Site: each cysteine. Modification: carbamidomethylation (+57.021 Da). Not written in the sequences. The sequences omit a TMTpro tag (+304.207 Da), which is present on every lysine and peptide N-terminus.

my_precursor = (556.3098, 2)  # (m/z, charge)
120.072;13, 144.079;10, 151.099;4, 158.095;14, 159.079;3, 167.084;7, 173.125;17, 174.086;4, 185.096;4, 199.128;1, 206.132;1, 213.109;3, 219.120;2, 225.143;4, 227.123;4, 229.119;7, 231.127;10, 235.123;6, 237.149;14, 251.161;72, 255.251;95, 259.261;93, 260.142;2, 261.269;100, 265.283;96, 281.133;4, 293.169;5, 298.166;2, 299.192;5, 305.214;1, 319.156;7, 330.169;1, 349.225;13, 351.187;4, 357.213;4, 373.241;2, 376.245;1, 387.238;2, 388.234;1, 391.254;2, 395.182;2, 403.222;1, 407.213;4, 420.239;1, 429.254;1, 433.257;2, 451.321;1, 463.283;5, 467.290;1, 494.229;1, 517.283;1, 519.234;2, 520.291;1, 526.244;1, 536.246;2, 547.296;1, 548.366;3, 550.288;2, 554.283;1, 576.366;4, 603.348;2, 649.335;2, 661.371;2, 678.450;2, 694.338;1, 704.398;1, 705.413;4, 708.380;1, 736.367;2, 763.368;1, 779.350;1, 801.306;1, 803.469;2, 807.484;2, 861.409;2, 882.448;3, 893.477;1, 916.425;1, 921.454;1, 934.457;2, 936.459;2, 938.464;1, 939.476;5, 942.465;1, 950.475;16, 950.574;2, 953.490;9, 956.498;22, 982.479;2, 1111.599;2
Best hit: ASIEMTR
Certainty: 0.90
Modified residues: only the fixed ones
Chemical formula: C40[13C]7H83N11[15N]2O15S
Error: +2.0 ppm
Cleavages seen: 4 of 6
Protein match: Mitochondrial inner membrane protein OXA1L (Oxa1l, G3HRC8)
Observed mass: 1110.605 Da
Residues whose order the peaks leave open: M5-R7
What each peak is: y1-NH3 = 158.10 | tag ion = 305.21 | b1 = 376.25 | y3 = 407.21 | b2 = 463.28 | y4 = 536.25 | prec-H2O^2 = 547.30 | a3 = 548.37 | b3 = 576.37 | y5 = 649.34 | b4 = 705.41 | y6 = 736.37

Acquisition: The biological material was derived from Cricetulus griseus. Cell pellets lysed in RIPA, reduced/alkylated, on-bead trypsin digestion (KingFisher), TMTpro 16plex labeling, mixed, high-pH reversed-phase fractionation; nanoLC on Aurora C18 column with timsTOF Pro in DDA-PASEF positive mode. The proteins were cleaved with trypsin. Mass spectrometer used: timsTOF Pro.